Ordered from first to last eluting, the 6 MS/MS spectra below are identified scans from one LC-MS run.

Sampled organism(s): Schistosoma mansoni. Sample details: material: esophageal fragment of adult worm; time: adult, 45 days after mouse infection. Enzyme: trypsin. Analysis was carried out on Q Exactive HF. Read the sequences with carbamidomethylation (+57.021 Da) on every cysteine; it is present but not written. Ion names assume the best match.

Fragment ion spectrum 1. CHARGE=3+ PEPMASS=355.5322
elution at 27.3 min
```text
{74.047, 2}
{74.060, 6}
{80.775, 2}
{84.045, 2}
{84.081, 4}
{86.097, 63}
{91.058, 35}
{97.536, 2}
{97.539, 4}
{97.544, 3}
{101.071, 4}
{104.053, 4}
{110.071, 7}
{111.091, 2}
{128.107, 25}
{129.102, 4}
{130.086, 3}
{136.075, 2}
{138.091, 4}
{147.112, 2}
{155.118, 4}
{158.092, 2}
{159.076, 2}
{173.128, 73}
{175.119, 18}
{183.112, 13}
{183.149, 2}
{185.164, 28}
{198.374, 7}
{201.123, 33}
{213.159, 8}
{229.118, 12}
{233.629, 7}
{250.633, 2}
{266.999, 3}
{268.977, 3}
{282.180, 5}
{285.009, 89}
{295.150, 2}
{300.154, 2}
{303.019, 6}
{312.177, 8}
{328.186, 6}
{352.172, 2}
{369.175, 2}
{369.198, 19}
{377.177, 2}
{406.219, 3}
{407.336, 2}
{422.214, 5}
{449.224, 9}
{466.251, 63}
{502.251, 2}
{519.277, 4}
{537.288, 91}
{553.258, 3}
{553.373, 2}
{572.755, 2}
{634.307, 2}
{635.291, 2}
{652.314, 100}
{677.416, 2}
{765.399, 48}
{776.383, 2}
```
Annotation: y1+ = 175.119 | y2+ = 312.177 | y3+ = 369.198 | y4+ = 466.251 | y4++ = 233.629 | y5+ = 537.288 | y6+ = 652.314 | y7+ = 765.399 | b2+ = 201.123 | y1-NH3+ = 158.092 | y2-NH3+ = 295.150 | y3-NH3+ = 352.172 | y4-NH3+ = 449.224 | y6-H2O+ = 634.307 | y6-NH3+ = 635.291 | b2-H2O+ = 183.112 | b3-H2O+ = 282.180 | a2+ = 173.128 | int. VI-CO = 185.164 | int. VI = 213.159 | int. ID = 229.118 | int. IDA = 300.154 | int. VID = 328.186 | imm T = 74.060 | imm L/I = 86.097 | imm H = 110.071
ID: VTVIDAPGHR (99%)
Modified residues: none; Measured neutral mass: 1063.575 Da

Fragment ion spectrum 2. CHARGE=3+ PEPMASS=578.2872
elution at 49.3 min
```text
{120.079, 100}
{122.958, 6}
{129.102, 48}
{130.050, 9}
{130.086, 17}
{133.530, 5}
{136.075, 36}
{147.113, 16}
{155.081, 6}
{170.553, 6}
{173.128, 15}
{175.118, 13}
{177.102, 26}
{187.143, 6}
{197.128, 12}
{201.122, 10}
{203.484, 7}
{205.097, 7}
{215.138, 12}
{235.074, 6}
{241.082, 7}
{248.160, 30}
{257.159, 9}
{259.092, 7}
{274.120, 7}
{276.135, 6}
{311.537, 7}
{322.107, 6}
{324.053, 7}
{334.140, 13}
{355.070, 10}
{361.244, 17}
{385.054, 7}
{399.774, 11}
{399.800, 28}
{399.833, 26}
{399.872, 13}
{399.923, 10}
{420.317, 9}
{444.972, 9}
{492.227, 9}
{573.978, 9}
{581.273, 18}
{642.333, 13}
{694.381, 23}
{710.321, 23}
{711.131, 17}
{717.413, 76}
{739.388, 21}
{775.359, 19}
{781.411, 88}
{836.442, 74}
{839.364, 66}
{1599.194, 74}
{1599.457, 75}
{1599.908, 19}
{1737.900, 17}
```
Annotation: y1+ = 147.113 | y2+ = 248.160 | y3+ = 361.244 | y6+ = 694.381 | y7+ = 781.411 | b2+ = 276.135 | b5+ = 581.273 | b6+ = 710.321 | b7+ = 839.364 | y1-H2O+ = 129.102 | y1-NH3+ = 130.086 | y7-CH4SO+ = 717.413 | b4-H2O+ = 492.227 | b7-CH4SO+ = 775.359 | int. SSM[Oxidation] = 322.107 | int. SM[Oxidation]V = 334.140 | imm F = 120.079
ID: KM[Oxidation]FSAEEISSM[Oxidation]VLTK (99%)
Modified residues: oxidation on M2 and oxidation on M11; Measured neutral mass: 1731.840 Da

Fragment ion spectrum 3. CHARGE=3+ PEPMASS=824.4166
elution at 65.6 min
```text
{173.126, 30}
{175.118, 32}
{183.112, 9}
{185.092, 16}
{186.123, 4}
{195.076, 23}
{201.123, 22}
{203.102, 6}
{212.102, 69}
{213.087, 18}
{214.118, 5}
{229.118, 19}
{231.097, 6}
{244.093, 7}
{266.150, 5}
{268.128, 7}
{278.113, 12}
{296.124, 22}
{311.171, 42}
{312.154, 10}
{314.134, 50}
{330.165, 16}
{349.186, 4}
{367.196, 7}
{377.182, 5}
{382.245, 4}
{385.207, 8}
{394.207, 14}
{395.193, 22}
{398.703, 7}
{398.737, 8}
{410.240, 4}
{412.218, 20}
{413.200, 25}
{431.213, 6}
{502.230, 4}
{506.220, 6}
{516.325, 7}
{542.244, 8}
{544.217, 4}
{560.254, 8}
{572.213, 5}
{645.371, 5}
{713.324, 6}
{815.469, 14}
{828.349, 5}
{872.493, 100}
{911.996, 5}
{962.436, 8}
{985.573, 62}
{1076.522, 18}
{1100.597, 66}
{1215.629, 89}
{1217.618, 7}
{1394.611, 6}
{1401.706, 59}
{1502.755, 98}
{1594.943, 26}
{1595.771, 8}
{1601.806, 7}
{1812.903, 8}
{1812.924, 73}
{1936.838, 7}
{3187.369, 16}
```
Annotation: y1+ = 175.118 | y4+ = 516.325 | y5+ = 645.371 | y7+ = 815.469 | y8+ = 872.493 | y9+ = 985.573 | y10+ = 1100.597 | y11+ = 1215.629 | y12+ = 1401.706 | y13+ = 1502.755 | y14+ = 1601.806 | y16+ = 1812.924 | b2+ = 231.097 | b4+ = 431.213 | b5+ = 560.254 | b2-H2O+ = 213.087 | b3-H2O+ = 314.134 | b4-H2O+ = 413.200 | b5-H2O+ = 542.244 | a2+ = 203.102 | int. TV-CO = 173.126 | int. TV-H2O = 183.112 | int. NV-CO = 186.123 | int. TV = 201.123 | int. PN = 212.102 | int. NV = 214.118 | int. VE = 229.118 | int. EN = 244.093 | int. VPN = 311.171 | int. TVE-H2O = 312.154 | int. TVE = 330.165 | int. VPNV = 410.240 | int. PNVT = 412.218 | int. VTWD = 502.230 | int. PNVTWD = 713.324
ID: ETTVEVPNVTWDDIGGLENVKR (99%)
Modified residues: none; Source protein: vesicle-fusing ATPase (G4M0P7); Measured neutral mass: 2470.228 Da

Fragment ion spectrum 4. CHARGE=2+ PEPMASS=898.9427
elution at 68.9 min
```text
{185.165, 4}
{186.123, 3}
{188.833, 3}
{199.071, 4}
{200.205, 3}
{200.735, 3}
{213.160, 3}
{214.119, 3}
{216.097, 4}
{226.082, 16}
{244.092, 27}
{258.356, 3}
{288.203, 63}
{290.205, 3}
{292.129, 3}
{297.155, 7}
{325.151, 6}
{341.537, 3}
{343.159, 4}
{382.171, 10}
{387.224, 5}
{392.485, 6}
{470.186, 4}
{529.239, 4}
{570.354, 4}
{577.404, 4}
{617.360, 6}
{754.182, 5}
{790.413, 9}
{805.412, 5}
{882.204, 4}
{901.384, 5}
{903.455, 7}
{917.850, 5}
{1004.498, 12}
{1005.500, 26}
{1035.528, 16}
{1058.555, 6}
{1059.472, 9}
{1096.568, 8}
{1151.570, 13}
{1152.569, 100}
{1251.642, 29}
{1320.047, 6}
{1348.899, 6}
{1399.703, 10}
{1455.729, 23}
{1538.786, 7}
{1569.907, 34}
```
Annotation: y2+ = 288.203 | y5+ = 617.360 | y8+ = 903.455 | y9+ = 1004.498 | y10+ = 1151.570 | b2+ = 244.092 | b3+ = 343.159 | b2-H2O+ = 226.082 | b3-H2O+ = 325.151 | b4-H2O+ = 382.171 | b5-H2O+ = 529.239 | a2+ = 216.097
ID: ENVGFVFTNGDLTDIR (90%)
Modified residues: none; Source protein: 60S acidic ribosomal protein P0 (C4PZS5); Measured neutral mass: 1795.871 Da

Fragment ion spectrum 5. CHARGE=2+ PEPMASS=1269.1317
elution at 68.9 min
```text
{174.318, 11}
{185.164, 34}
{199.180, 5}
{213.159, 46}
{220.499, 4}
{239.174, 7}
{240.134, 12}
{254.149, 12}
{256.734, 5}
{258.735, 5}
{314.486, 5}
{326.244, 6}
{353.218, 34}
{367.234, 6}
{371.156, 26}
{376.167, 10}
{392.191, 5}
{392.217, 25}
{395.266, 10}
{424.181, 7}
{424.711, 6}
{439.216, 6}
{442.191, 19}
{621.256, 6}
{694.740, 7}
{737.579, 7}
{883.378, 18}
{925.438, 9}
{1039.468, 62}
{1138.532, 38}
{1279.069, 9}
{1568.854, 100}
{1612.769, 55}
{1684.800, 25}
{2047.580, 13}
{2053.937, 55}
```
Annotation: y3+ = 439.216 | y7+ = 883.378 | y9+ = 1039.468 | y10+ = 1138.532 | y14+ = 1612.769 | y19+ = 2053.937 | b2+ = 213.159 | b3+ = 326.244 | b4-H2O+ = 395.266 | a2+ = 185.164 | int. PSAD = 371.156 | int. PMF = 376.167 | int. PSADA = 442.191
ID: VIISAPSADAPMFVVGVNENSYEK (90%)
Modified residues: none; Measured neutral mass: 2536.249 Da

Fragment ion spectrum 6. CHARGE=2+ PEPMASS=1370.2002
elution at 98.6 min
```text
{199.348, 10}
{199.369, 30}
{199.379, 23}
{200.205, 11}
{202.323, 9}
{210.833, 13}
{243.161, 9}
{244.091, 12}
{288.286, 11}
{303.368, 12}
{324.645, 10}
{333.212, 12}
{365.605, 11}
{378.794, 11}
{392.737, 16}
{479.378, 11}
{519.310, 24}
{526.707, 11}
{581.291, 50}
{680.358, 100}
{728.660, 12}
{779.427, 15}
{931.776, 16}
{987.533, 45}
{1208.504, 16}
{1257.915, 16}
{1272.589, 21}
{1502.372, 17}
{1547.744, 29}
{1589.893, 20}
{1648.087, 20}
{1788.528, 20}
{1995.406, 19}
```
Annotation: y3+ = 333.212 | y5+ = 519.310 | y9+ = 987.533 | y14+ = 1547.744 | b5+ = 581.291 | b6+ = 680.358 | b7+ = 779.427 | int. DQ = 244.091
ID: [Gln->pyro-Glu]-QLIDQVVQTALSETQDPEEISVSVK (90%)
Modified residues: cyclisation to pyroglutamate on the N-terminus; Source protein: Clathrin heavy chain (A0A3Q0KQD5); Measured neutral mass: 2738.386 Da